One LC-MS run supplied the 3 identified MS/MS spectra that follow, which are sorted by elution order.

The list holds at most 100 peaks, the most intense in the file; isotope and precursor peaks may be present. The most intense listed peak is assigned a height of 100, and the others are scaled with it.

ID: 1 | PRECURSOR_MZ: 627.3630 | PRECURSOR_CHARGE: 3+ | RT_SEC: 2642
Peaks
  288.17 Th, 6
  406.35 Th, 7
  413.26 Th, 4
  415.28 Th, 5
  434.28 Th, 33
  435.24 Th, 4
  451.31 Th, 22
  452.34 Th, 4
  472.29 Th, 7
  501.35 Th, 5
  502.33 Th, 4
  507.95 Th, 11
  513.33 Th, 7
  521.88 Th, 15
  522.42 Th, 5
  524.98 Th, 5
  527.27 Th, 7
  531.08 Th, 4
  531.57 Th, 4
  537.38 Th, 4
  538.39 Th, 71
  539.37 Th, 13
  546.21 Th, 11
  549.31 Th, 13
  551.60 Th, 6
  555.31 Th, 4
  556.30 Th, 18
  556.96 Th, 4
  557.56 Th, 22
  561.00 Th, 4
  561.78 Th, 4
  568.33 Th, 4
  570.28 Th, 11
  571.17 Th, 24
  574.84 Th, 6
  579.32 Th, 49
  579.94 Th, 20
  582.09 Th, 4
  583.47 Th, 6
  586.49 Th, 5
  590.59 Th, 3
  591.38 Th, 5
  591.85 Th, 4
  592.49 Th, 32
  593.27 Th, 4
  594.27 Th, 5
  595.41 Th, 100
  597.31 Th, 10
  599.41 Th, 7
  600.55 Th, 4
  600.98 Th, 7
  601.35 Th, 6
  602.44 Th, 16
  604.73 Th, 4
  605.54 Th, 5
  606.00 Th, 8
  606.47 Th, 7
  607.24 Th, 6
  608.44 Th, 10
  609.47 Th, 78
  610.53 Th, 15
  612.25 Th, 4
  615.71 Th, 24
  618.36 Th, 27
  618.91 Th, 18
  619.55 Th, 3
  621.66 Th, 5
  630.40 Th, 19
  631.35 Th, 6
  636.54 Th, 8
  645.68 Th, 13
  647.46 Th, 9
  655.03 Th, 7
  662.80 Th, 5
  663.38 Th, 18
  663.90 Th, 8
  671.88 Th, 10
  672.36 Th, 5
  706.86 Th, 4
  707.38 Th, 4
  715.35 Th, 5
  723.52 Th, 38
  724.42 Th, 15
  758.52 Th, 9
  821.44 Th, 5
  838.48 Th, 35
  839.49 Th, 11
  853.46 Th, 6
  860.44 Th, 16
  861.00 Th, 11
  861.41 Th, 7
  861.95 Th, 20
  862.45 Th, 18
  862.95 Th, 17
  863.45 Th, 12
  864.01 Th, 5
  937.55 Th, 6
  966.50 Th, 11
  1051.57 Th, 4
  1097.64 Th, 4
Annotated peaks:
m/z 451.31: y1 +K[+304.2071]
m/z 538.39: y2 +S
m/z 609.47: y3 +A
m/z 723.52: y4 +N
m/z 838.48: y5 +D
m/z 937.55: y6 +V
m/z 1051.57: y7 +N
m/z 758.52: b4
m/z 472.29: b6 2+ +AN
m/z 521.88: b7 2+ +V
m/z 579.32: b8 2+ +D
m/z 636.54: b9 2+ +N
m/z 671.88: b10 2+ +A
m/z 434.28: y1-NH3
m/z 591.38: y3-H2O
m/z 821.44: y5-NH3
m/z 435.24: y1-NH3 isotope
m/z 452.34: y1 isotope
m/z 539.37: y2 isotope
m/z 610.53: y3 isotope
m/z 724.42: y4 isotope
m/z 839.49: y5 isotope
Peptide candidates:
- EPVK[+304.2071]ANVDNASK[+304.2071], probability 98%
From protein: Phosphate-binding protein (KY5_3809, A0A291QBG6)
Position in protein: 272-283

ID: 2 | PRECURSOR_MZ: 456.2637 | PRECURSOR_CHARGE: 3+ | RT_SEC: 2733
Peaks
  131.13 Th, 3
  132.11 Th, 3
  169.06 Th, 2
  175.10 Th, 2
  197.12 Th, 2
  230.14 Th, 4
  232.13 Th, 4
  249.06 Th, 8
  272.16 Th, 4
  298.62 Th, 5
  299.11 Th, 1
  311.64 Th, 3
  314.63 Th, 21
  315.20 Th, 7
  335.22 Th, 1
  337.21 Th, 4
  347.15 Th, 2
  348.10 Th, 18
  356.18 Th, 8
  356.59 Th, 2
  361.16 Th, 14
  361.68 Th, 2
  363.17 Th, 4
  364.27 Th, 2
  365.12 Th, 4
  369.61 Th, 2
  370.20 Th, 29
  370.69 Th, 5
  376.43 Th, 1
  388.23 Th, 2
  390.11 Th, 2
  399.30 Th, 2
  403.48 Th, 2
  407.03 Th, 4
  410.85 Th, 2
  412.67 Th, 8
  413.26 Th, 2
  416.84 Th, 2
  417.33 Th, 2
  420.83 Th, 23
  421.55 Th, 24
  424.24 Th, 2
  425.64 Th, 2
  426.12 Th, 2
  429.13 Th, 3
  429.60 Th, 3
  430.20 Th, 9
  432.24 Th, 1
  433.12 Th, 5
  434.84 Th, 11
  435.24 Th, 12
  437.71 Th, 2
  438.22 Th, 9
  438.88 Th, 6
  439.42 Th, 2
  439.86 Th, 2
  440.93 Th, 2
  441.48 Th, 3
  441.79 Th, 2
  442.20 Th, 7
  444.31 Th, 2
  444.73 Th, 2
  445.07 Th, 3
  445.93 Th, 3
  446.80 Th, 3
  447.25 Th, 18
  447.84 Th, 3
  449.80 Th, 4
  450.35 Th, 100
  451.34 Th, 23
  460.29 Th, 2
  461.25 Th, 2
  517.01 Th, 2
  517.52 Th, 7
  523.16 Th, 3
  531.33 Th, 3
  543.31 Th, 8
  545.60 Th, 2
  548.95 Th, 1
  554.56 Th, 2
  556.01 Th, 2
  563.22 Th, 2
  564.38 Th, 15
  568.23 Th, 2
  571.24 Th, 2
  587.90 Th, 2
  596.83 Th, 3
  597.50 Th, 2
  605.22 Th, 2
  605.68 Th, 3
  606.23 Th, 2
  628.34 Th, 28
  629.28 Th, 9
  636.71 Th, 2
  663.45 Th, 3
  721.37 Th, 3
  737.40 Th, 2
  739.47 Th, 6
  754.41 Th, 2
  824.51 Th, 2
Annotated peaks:
m/z 175.10: y1 +R
m/z 531.33: y5
m/z 628.34: y6 +P
m/z 314.63: y6 2+
m/z 824.51: y8 +PV
m/z 543.31: b2 +[+304.2071]-HT
m/z 739.47: b4 +PV
m/z 370.20: b4 2+
m/z 450.35: precursor-H2O 3+
m/z 629.28: y6 isotope
Peptide candidates:
- [+304.2071]-HTPVPAGIDR, probability 99%
From protein: glycogen phosphorylase (KY5_5584, A0A291QG66)
Position in protein: 328-337

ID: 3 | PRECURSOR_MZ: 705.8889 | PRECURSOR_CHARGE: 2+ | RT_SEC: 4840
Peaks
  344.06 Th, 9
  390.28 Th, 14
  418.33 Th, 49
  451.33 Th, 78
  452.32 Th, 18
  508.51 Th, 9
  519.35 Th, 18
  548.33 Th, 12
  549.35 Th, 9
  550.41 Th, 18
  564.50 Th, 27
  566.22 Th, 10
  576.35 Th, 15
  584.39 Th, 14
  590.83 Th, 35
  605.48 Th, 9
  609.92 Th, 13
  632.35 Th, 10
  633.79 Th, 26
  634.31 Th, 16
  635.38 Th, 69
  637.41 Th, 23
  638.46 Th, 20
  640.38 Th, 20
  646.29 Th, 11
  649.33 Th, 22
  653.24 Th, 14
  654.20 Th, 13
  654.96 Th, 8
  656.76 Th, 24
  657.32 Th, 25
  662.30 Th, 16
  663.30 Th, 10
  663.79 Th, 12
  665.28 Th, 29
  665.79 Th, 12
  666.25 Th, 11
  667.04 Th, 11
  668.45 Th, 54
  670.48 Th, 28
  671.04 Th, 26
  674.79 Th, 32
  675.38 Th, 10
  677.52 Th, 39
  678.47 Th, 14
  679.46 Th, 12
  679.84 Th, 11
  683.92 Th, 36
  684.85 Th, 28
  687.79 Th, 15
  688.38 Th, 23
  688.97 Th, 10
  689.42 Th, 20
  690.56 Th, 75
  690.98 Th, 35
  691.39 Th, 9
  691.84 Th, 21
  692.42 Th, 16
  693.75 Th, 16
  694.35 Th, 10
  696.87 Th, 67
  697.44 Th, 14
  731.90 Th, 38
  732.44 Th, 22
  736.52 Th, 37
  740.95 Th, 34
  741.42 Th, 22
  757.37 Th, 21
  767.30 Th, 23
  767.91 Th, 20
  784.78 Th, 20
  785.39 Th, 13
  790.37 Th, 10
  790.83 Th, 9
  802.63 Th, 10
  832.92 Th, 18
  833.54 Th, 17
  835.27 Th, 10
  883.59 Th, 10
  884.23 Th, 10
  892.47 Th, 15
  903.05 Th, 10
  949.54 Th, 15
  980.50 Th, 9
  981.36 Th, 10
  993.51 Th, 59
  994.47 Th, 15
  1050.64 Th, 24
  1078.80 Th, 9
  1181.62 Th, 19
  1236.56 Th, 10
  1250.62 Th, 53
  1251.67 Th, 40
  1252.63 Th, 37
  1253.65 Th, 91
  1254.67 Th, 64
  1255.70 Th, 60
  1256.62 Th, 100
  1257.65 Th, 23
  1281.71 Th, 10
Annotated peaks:
m/z 835.27: y6
m/z 892.47: y7 +G
m/z 993.51: y8 +T
m/z 418.33: b1 +[+304.2071]-L
m/z 519.35: b2 +T
m/z 576.35: b3 +G
m/z 949.54: b6 +EPF
m/z 1050.64: b7 +T
m/z 1236.56: b8 +W
m/z 390.28: a1
m/z 548.33: a3
m/z 696.87: precursor-H2O 2+
m/z 994.47: y8 isotope
Peptide candidates:
- [+304.2071]-LTGEPFTWR, probability 90%
From protein: Mycothiol-dependent maleylpyruvate isomerase metal-binding domain-containing protein (KY5_7816, A0A291QMW9)
Position in protein: 254-262

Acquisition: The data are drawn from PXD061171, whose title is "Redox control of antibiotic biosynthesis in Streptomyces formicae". The sample originates from Streptomyces formicae. Proteins were subjected to digestion with trypsin. Fragmentation: CID; instrument: Orbitrap Eclipse. Fragment tolerance: 0.5 m/z.